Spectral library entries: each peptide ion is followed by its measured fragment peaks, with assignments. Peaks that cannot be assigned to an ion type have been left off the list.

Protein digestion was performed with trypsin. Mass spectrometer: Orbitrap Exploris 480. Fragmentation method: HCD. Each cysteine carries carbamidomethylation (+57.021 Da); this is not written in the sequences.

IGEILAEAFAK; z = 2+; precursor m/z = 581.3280
[120.08, 100] (immonium F)
[129.10, 48] (y1-H2O+)
[130.09, 18] (y1-NH3+)
[143.12, 15] (a2+)
[147.11, 41] (y1+)
[171.11, 54] (b2+)
[201.12, 21] (y2-NH3+)
[218.15, 18] (y2+)
[272.12, 10] (int(AEA))
[272.16, 11] (a3+)
[300.15, 50] (b3+)
[413.24, 11] (b4+)
[436.25, 17] (y4+)
[565.29, 17] (y5+)
[636.33, 33] (y6+)
[731.40, 25] (y7-H2O+)
[749.42, 39] (y7+)
[862.50, 17] (y8+)
Estimated probability: 99%

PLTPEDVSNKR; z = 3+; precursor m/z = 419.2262
[158.09, 12] (y1-NH3+)
[175.12, 100] (y1+)
[183.15, 62] (a2+)
[211.14, 28] (b2+)
[252.65, 11] (y4++)
[302.18, 8] (y5++)
[303.21, 7] (y2+)
[312.19, 19] (b3+)
[342.13, 18] (int(PED))
[417.26, 17] (y3+)
[472.74, 75] (y8++)
[504.29, 51] (y4+)
[523.27, 17] (y9++)
[603.36, 18] (y5+)
[718.38, 38] (y6+)
[847.43, 23] (y7+)
[944.48, 19] (y8+)
Estimated probability: 99%

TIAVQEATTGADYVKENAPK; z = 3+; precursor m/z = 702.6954
[129.10, 23] (y1-H2O+)
[130.08, 8] (y1-NH3+)
[136.08, 29] (immonium Y)
[147.11, 14] (y1+)
[187.14, 100] (a2+)
[215.14, 47] (b2+)
[230.11, 9] (int(TGA))
[244.16, 26] (y2+)
[286.17, 28] (b3+)
[315.21, 8] (y3+)
[596.30, 15] (y11++)
[785.45, 9] (y7+)
[788.88, 11] (y15-NH3++)
[852.41, 9] (y16-H2O++)
[852.91, 20] (y16-NH3++)
[861.43, 12] (y16++)
[948.50, 11] (y8+)
[1063.54, 11] (y9+)
[1191.59, 19] (y11+)
[1393.70, 11] (y13+)
Estimated probability: 99%

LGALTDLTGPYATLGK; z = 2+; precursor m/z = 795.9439
[129.10, 49] (y1-H2O+)
[130.08, 21] (y1-NH3+)
[136.07, 100] (immonium Y)
[143.12, 28] (a2+)
[147.11, 25] (y1+)
[171.11, 72] (b2+)
[204.13, 22] (y2+)
[242.15, 83] (b3+)
[418.26, 27] (y4+)
[749.42, 18] (y7+)
[806.43, 29] (y8+)
[907.49, 37] (y9+)
[1135.59, 33] (y11+)
[1236.64, 49] (y12+)
[1403.75, 23] (y14-NH3+)
Estimated probability: 99%